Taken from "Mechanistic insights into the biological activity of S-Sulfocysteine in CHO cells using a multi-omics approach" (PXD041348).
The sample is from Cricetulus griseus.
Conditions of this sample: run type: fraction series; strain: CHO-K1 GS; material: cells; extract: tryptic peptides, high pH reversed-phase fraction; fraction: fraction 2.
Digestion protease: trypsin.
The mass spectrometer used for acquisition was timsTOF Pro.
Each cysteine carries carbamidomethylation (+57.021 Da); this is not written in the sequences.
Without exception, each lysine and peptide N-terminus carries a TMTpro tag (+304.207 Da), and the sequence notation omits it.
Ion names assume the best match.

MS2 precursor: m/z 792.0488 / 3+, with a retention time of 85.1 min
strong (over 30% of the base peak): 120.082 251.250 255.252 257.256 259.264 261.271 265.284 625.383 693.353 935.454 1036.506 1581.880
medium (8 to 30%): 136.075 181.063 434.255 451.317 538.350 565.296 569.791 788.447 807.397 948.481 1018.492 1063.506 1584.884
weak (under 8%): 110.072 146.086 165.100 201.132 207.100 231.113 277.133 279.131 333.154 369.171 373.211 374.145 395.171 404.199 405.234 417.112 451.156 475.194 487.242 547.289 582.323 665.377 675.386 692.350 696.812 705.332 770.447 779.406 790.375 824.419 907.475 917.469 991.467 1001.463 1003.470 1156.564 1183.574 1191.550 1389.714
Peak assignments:
imm. F	120.082
y3	625.383
b3	693.353
b5	935.454
b6	1036.506
b4	807.397
b6-18	1018.492
y4	788.447
b2	565.296
imm. Y	136.075
y2	538.350
y6	1063.506
y5	948.481
b1	434.255
y1	451.317
b7	1183.574
b2-18	547.289
b4-17	790.375
y7	1191.550
a4	779.406
Match: EMQNQTFQDCYSSK (confident, 99%)
Modified residues: only the fixed ones
Calculated mass: 2373.1226 Da
Precursor error: +0.8 ppm
Explained intensity: 37%
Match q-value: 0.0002
Observed mass: 2373.125 Da